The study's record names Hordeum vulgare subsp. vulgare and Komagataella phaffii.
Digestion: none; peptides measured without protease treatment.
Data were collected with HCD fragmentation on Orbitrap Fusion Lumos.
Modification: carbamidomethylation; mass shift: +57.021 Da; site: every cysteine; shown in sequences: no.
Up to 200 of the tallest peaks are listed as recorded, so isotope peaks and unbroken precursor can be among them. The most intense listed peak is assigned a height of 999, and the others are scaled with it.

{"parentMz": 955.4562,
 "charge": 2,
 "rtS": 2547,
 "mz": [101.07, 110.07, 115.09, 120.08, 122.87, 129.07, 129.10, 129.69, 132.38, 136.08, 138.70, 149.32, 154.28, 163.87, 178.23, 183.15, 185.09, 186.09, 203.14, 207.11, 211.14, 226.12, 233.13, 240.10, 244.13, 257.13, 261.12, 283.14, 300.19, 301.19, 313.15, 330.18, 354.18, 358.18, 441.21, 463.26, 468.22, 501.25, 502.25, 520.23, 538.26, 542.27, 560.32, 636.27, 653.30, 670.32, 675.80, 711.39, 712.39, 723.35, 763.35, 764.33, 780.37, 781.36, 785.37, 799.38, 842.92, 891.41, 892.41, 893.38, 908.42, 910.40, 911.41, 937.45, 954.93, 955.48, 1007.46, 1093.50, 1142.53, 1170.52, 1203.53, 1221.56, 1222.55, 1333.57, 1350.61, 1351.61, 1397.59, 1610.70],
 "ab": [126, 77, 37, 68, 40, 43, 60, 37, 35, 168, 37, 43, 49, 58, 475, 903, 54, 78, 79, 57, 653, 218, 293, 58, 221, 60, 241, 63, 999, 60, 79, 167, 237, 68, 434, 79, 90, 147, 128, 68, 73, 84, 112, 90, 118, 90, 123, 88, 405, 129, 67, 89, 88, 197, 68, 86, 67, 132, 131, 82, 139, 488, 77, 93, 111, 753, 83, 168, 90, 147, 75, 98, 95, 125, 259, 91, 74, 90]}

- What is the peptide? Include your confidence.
  SPQQPGQGQGQQEPYPIA - 99%

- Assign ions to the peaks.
  101.07 → imm(Q)
136.08 → imm(Y)
185.09 → b2
203.14 → y2
283.14 → internal QPG
300.19 → y3
301.19 → y3 isotope
313.15 → b3
354.18 → internal PQQ
358.18 → internal PYP
441.21 → b4
463.26 → y4
468.22 → internal PGQGQ
538.26 → b5
723.35 → b7
763.35 → b8-NH3
780.37 → b8
799.38 → y7-H2O
891.41 → b9-NH3
892.41 → b9-NH3 isotope
908.42 → b9
1093.50 → b11
1203.53 → b12-H2O
1221.56 → b12
1333.57 → b13-NH3
1350.61 → b13
1351.61 → b13 isotope
1610.70 → b15